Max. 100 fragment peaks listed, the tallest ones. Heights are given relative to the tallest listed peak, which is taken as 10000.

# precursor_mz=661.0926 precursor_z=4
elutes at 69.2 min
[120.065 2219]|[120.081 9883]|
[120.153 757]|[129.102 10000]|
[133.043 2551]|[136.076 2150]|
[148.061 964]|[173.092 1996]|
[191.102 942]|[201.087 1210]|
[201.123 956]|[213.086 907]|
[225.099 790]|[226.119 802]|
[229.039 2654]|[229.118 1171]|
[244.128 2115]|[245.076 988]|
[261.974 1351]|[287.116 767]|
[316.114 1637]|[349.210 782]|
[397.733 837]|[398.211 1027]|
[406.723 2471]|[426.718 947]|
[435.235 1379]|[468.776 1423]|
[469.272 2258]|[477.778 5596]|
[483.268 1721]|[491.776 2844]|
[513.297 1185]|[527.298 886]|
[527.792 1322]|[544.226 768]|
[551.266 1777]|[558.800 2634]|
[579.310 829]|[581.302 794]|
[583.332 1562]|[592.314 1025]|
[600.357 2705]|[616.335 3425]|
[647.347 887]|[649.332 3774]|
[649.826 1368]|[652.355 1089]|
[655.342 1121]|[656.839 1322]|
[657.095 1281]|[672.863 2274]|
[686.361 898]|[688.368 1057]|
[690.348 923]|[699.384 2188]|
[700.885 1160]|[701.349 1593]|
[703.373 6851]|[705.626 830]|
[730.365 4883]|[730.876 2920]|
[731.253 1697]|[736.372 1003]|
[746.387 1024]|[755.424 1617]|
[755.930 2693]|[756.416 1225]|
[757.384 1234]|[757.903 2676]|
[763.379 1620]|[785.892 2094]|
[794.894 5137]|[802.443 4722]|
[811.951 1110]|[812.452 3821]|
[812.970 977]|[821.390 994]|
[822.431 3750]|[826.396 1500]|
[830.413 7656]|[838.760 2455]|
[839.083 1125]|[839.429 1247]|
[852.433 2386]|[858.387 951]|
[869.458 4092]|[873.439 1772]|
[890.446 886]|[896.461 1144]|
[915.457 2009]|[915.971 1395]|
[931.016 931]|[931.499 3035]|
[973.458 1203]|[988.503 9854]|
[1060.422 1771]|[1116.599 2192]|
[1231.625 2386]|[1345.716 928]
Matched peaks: 120.08 -> imm. F | 173.09 -> AE-28 internal | 201.09 -> AE internal | 201.12 -> DI-28 internal | 213.09 -> PD internal | 229.12 -> DI internal | 244.13 -> DK internal | 245.08 -> ED internal | 316.11 -> AED internal | 349.21 -> b6^2 | 398.21 -> b7-17^2 | 406.72 -> b7^2 | 426.72 -> b8-17^2 | 435.24 -> b8^2 | 483.27 -> b9-17^2 | 491.78 -> b9^2 | 527.30 -> b10^2 | 558.80 -> y10^2 | 583.33 -> b5-17 | 600.36 -> b5 | 616.34 -> y5 | 649.33 -> b12^2 | 656.84 -> precursor-17^4 | 657.10 -> precursor-17^4 iso1 | 672.86 -> y12^2 | 703.37 -> y6 | 730.37 -> y13^2 | 763.38 -> b14^2 | 785.89 -> y14-18^2 | 794.89 -> y14^2 | 802.44 -> y7 | 812.45 -> b7 | 830.41 -> y15^2 | 852.43 -> b8-17 | 869.46 -> b8 | 915.46 -> y17^2 | 931.50 -> y8 | 988.50 -> y9 | 1116.60 -> y10 | 1231.63 -> y11
Possible sequences: {"KARPFPDGLAEDIDKGEVSARQEL": "99%"}
Formula: C114H185N33O39; Calculated monoisotopic mass: 2640.3507 Da; Bonds covered: 15 of 23; Species: Homo sapiens

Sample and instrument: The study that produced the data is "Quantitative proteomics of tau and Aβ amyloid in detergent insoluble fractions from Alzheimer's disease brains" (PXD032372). Source organism: Homo sapiens. Recorded for this sample: material: frontal cortex; clinical group: Alzheimer's disease. The protein sample was treated with Lys-N for digestion. How were the spectra acquired? On Orbitrap Eclipse, using HCD.